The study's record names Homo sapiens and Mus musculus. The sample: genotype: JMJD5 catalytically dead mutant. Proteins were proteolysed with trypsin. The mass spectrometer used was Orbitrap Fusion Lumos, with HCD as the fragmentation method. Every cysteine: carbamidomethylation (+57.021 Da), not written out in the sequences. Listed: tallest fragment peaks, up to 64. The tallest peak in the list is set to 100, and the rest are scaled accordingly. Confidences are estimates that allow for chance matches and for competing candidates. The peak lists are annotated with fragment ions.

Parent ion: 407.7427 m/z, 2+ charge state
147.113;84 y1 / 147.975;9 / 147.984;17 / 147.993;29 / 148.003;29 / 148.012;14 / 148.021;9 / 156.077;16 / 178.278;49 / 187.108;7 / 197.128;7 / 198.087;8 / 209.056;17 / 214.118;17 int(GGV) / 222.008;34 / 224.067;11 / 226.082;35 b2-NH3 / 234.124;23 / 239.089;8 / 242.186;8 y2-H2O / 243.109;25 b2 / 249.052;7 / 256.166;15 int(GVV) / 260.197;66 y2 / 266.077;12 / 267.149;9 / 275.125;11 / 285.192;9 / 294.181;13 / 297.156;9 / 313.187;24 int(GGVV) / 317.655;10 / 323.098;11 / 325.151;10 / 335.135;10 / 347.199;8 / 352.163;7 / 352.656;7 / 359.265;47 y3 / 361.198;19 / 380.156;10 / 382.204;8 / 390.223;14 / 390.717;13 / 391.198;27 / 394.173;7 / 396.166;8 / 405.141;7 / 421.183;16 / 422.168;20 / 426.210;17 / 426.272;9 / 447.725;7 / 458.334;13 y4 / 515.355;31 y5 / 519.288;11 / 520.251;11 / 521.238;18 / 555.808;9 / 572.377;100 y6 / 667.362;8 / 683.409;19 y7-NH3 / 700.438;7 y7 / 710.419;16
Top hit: NQGGVVLK
How sure: 99%
Next best: none found
Calculated mass: 813.4709 Da
Mass error: -0.0 ppm
Backbone bonds with an ion: 7 of 7
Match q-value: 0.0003
Protein: FYVE, RhoGEF and PH domain-containing protein 6 (FGD6, Q6ZV73)
Location: 168-175
Taxon: Homo sapiens
Observed mass: 813.471 Da